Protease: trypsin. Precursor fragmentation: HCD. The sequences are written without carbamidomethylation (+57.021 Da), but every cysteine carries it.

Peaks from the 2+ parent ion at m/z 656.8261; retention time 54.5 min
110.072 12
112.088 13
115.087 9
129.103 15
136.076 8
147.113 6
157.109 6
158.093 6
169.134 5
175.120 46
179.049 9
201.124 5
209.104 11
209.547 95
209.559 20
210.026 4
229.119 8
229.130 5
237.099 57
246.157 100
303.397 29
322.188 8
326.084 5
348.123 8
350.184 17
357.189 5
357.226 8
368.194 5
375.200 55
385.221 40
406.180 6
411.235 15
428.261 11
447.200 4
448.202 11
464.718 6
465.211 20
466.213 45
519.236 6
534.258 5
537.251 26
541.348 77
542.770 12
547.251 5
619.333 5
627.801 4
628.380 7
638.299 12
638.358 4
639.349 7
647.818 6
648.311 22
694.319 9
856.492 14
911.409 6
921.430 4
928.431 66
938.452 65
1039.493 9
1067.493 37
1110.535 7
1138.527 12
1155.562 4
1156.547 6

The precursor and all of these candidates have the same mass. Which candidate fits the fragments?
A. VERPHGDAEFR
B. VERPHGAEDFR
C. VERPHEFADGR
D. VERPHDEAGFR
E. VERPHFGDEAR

It is E, VERPHFGDEAR.

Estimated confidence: 0.99
Matched peaks: 110.072 imm H; 112.088 imm R-NH3; 157.109 y1-H2O; 158.093 y1-NH3; 175.120 y1; 201.124 a2; 229.119 b2; 229.130 y2-NH3; 246.157 y2; 357.189 y3-H2O; 357.226 a3; 368.194 b3-NH3; 375.200 y3; 385.221 b3; 464.718 y8++; 542.770 y9++; 547.251 y5; 619.333 b5; 647.818 prec-H2O++; 648.311 prec-NH3++; 694.319 y6; 911.409 y8-NH3; 921.430 b8-NH3; 928.431 y8; 938.452 b8; 1039.493 a9; 1067.493 b9; 1110.535 a10; 1138.527 b10